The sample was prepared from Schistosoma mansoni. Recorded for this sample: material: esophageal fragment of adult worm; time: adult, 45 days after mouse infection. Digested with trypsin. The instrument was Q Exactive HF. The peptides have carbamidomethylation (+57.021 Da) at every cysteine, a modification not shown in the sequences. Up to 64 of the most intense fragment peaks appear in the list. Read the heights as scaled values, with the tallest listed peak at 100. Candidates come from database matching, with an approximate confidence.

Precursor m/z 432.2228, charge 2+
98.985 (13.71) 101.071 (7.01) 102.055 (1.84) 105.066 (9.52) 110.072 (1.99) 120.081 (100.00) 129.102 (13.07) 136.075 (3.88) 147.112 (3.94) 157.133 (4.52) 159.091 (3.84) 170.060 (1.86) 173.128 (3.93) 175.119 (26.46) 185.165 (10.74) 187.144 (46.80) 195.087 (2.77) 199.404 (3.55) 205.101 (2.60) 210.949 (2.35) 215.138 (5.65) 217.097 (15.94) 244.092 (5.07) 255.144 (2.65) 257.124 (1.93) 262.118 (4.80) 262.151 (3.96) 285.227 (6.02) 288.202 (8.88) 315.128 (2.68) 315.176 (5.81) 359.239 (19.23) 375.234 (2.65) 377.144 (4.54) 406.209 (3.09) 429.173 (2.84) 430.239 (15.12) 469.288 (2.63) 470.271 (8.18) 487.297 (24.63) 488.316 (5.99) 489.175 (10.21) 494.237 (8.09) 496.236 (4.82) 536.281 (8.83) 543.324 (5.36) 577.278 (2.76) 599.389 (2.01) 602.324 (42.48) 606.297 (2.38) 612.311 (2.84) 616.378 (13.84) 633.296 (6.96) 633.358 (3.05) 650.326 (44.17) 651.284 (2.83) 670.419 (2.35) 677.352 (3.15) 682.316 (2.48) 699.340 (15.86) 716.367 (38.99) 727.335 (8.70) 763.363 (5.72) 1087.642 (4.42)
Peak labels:
ion	m/z
imm(F)	120.081
y5	602.324
y6	716.367
y1	175.119
y4	487.297
y3	359.239
y6-NH3	699.340
y2	288.202
y4-NH3	470.271
imm(Q)	101.071
internal-DQ	244.092
b2	262.118
b3	377.144
internal-NDQA	429.173
internal-DQA	315.128
y4-H2O	469.288
Peptide call: FNDQAIR
Confidence in the match: 0.99
PTMs: none
Molecular formula: C37H58N12O12
Calculated mass: 862.4297 Da
Precursor mass error: +1.5 ppm
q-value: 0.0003
Neutral mass: 862.431 Da